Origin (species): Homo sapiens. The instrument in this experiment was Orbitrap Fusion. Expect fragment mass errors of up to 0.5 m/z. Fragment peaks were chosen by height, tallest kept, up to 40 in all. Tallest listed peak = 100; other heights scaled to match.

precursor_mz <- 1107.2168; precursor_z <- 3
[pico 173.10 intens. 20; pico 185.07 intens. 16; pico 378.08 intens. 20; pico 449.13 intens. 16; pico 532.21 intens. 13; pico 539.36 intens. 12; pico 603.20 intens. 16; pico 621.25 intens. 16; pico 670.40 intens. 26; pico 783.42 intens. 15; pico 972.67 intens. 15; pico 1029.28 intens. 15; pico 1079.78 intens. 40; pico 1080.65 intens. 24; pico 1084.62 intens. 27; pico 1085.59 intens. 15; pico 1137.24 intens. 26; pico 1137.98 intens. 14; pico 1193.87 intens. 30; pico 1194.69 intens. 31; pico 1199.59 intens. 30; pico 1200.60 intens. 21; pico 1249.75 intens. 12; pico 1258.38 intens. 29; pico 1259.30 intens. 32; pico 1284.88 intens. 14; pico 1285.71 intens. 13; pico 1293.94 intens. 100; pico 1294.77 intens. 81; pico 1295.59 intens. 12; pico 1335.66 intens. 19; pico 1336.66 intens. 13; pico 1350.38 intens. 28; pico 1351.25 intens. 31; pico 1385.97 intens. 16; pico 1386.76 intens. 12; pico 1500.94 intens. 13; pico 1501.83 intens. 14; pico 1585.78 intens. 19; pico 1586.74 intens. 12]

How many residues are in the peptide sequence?
Residue count: 29.

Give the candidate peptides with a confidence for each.
TAFDDAIAELDTLNEDSYK(+8.01)DSTLIMQLLR(+10.01), very high, 99%

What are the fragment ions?
- b_2, 173.10
- y_1, 185.07
- b_5-H2O, 532.21
- y_4, 539.36
- b_6-H2O, 603.20
- b_6, 621.25
- y_5, 670.40
- y_6, 783.42
- y_16++, 972.67
- y_17++, 1029.28
- y_18++, 1079.78
- y_9, 1084.62
- y_9 isotope, 1085.59
- y_19++, 1137.24
- y_20++, 1193.87
- y_10, 1199.59
- y_10 isotope, 1200.60
- y_21++, 1258.38
- y_22++, 1293.94
- y_11, 1335.66
- y_11 isotope, 1336.66
- y_23++, 1350.38
- y_24++, 1385.97
- y_26++, 1500.94
- y_13, 1585.78
- y_13 isotope, 1586.74

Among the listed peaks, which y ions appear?
y1, y4, y5, y6, y9, y10, y11, y13, y16, y17, y18, y19, y20, y21, y22, y23, y24 and y26.

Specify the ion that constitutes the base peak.
The peak at m/z 1293.94 is assigned to y_22++, which represents the last 22 residues (AELDTLNEDSYKDSTLIMQLLR), charge 2+.

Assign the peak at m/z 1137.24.
m/z: 1137.24 | Ion: y_19++ | Description: the last 19 residues (DTLNEDSYKDSTLIMQLLR), charge 2+

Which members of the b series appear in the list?
b2 and b6.